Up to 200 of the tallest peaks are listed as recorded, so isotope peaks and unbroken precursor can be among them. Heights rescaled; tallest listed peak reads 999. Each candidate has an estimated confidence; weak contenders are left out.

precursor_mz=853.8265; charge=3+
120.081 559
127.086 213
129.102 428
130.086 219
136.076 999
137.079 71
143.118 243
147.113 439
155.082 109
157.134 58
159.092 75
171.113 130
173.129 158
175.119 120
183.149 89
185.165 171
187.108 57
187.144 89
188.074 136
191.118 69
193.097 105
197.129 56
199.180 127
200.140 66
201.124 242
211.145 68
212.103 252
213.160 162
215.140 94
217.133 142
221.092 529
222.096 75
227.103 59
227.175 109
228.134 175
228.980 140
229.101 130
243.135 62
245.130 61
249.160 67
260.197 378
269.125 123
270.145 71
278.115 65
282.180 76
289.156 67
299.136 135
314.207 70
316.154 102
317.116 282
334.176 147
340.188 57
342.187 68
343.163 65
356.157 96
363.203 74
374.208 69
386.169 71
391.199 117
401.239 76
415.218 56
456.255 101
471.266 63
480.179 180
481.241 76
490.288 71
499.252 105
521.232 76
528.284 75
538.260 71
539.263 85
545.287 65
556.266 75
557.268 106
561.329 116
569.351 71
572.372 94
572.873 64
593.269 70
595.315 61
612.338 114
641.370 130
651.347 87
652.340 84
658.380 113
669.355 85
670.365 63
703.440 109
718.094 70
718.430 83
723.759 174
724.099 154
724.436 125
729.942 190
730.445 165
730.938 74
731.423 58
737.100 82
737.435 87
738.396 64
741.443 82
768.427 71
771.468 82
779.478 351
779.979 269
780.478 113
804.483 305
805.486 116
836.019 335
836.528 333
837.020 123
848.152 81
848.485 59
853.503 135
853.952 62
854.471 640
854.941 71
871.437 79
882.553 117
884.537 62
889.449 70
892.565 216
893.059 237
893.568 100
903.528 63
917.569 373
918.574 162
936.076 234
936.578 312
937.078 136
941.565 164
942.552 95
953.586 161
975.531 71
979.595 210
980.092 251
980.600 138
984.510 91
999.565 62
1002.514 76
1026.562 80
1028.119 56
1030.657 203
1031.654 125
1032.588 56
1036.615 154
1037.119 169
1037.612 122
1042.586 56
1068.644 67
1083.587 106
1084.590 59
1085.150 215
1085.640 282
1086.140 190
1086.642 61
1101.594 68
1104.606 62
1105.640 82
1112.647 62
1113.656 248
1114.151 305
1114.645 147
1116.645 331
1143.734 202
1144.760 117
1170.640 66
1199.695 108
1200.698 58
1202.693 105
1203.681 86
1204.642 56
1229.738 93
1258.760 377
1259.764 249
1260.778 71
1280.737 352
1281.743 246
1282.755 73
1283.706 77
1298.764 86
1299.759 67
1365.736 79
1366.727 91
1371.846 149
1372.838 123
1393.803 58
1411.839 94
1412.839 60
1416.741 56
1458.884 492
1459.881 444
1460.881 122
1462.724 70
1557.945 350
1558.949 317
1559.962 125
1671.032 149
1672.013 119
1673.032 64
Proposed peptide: unknown

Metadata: Experimental condition: organism: Metallosphaera javensis; material: whole cells; treatment: none (host monoculture). The proteins underwent trypsin digestion. Note that the data were acquired on Orbitrap Exploris 480 with HCD fragmentation.